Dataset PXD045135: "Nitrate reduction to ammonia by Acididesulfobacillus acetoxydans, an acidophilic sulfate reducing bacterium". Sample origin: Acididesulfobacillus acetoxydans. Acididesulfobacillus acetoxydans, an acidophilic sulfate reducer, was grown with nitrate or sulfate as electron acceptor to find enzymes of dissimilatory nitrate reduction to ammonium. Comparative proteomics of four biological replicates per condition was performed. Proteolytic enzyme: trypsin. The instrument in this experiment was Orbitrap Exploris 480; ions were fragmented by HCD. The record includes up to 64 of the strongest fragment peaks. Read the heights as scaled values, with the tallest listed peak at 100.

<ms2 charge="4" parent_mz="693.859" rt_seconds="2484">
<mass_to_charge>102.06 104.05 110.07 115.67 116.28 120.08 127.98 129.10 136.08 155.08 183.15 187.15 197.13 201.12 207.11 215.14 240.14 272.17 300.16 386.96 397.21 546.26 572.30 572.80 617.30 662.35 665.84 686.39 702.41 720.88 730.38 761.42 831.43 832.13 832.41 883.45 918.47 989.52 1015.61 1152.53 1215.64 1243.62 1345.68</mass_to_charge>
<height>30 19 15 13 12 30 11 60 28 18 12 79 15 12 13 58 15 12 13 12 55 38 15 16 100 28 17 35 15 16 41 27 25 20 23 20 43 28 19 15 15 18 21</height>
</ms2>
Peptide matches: {"TLADISKDLGEAMPGLEISTIAENQR": "90%"}
Mods: none; Formula: C117H198N32O43S; Matched intensity: 53%; Bond coverage: 9 of 25; Source protein: Pyridoxal 5'-phosphate synthase subunit PdxS (pdxS, A0A8S0XAI0); Residues: 263-288; Measured neutral mass: 2771.407 Da; Residues the ladder does not order: T1-L2, A3-E11, A12-M13, G15-I18, E23-R26
Fragment assignments: y5 at 617.30; a2 at 187.15; b2 at 215.14; PGLE internal at 397.21; y8 at 918.47; y6 at 730.38; y4 at 546.26; Imm-E at 102.06; y7 at 831.43; b13 at 1345.68; Imm-M at 104.05; PG internal at 155.08; y12++ at 665.84; b11++ isotope at 572.80; b11++ at 572.30; b2-H2O at 197.13; IS internal at 201.12